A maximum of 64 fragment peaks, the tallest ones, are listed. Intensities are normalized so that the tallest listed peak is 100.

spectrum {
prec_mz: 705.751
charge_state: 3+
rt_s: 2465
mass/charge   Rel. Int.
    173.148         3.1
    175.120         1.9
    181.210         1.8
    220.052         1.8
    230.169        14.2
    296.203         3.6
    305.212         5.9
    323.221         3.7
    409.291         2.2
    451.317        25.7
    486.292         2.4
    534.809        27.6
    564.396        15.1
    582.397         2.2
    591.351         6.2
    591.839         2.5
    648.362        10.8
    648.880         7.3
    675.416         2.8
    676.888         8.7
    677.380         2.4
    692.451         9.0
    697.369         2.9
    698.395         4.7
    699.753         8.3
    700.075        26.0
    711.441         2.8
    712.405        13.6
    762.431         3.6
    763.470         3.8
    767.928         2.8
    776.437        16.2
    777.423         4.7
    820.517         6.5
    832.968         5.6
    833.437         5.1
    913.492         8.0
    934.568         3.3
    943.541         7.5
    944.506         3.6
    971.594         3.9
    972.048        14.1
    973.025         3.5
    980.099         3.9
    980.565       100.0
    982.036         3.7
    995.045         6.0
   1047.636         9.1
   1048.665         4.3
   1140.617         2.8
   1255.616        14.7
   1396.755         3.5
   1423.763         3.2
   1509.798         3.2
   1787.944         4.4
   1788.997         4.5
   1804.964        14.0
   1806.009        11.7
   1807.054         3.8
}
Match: [TMTpro]-K[TMTpro]ESDLNGAQIK[TMTpro]
Probability: 99%
Runners-up: n/a
Formula: C74[13C]21H162N18[15N]6O28
Bond coverage: 7 of 10
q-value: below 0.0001
Measured neutral mass: 2114.231 Da
Fragment ions:
m/z 305.212: whole tag
m/z 451.317: y1
m/z 534.809: b4(2+)
m/z 564.396: y2
m/z 591.351: b5(2+)
m/z 648.362: b6(2+)
m/z 676.888: b7(2+)
m/z 692.451: y3
m/z 699.753: prec-H2O(3+)
m/z 700.075: prec-NH3(3+)
m/z 712.405: b8(2+)
m/z 767.928: b9-NH3(2+)
m/z 776.437: b9(2+)
m/z 820.517: y5
m/z 832.968: b10(2+)
m/z 934.568: y6
m/z 1047.636: y7

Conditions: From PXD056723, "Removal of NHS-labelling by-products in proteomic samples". Organisms in this study: Homo sapiens and Bos taurus. Conditions of this sample: strain: Expi293; material: cell line tryptic peptides; treatment: Tris quench. Protease for the digest: trypsin. Recorded with HCD fragmentation (instrument: Orbitrap Ascend).